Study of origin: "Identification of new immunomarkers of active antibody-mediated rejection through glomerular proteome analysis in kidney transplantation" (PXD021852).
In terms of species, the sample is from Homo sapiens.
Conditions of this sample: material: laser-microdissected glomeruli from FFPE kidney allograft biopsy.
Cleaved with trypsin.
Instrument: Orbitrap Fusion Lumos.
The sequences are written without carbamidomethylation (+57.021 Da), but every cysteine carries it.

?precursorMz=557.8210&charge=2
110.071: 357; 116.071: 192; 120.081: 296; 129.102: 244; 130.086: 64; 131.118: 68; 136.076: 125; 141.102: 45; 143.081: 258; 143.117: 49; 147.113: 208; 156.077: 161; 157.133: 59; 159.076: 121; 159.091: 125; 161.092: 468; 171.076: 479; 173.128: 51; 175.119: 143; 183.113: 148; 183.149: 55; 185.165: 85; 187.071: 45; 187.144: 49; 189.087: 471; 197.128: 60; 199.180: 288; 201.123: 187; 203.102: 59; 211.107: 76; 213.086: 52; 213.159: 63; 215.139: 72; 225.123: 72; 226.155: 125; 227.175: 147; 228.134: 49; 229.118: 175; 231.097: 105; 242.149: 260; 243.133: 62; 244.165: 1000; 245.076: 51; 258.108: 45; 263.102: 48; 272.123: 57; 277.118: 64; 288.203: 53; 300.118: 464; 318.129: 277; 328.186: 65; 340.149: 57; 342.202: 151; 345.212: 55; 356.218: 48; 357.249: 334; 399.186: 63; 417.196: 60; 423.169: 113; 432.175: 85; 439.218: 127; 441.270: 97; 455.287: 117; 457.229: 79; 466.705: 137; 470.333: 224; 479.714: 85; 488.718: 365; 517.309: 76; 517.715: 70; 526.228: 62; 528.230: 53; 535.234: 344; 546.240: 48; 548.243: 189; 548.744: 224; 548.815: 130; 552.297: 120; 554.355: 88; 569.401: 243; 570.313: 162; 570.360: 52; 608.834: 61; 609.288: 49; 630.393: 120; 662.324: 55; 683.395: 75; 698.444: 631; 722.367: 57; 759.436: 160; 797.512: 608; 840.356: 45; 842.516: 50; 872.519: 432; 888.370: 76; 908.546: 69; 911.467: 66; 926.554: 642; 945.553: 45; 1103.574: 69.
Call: STEVEVLLPK
Estimated probability: 0.99
Other candidates: none close
Chemical formula: C50H87N11O17; Calculated mass: 1113.6281 Da; Error: -0.6 ppm; Matched intensity: 55%; Bond coverage: 8 of 9; Order taken from the database: S1-T2
Annotation:
y1-H2O: 129.102
y1-NH3: 130.086
y1: 147.113
a2: 161.092
b2-H2O: 171.076
internal VL-CO: 185.165
b2: 189.087
internal LL-CO: 199.180
internal EV-CO: 201.123
internal TE-CO: 203.102
internal EV-H2O: 211.107
internal TE-H2O: 213.086
internal VL: 213.159
y2-H2O: 226.155
internal LL: 227.175
internal EV: 229.118
internal TE: 231.097
y2: 244.165
b3-H2O: 300.118
b3: 318.129
internal VEV: 328.186
internal EVL: 342.202
y3: 357.249
b4-H2O: 399.186
b4: 417.196
internal VEVL: 441.270
internal EVLL: 455.287
internal EVEV: 457.229
y4: 470.333
b5-H2O: 528.230
b5: 546.240
precursor-H2O++: 548.815
y5: 569.401
y6: 698.444
y7: 797.512
y8-H2O: 908.546
y8: 926.554